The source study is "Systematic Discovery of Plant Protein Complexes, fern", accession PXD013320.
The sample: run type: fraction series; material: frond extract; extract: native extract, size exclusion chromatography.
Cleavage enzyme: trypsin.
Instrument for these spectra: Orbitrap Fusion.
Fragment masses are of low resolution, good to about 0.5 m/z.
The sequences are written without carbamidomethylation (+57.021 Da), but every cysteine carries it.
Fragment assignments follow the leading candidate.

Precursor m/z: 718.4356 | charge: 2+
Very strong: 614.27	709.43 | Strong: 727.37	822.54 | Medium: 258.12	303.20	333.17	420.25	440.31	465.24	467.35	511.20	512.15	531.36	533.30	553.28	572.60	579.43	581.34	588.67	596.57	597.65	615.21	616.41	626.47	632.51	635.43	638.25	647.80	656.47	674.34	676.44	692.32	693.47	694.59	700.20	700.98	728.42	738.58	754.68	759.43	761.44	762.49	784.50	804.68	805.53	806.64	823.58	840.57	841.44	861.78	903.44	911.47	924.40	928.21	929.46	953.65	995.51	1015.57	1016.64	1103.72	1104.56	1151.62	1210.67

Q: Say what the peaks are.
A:
- 614.27: y5
- 822.54: b7
- 727.37: y6
- 840.57: y7
- 805.53: b7-NH3
- 615.21: y5 M+1
- 953.65: y8
- 823.58: b7 M+1
- 579.43: b5-NH3
- 806.64: b7-NH3 M+1
- 303.20: y2
- 728.42: y6 M+1
- 841.44: y7 M+1
- 465.24: b4-H2O

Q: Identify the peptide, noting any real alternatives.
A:
#1 QLLQILLPVDQR: 99%

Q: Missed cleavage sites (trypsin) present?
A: None were missed.

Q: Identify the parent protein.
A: DUF1995 domain-containing protein (KP509_01G104600, A0A8T2VJG8), residues 82 to 93.

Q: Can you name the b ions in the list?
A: b7.

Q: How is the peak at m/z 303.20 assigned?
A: The ion y2 gives the peak at m/z 303.20; it corresponds to the last 2 residues (QR), charge 1+.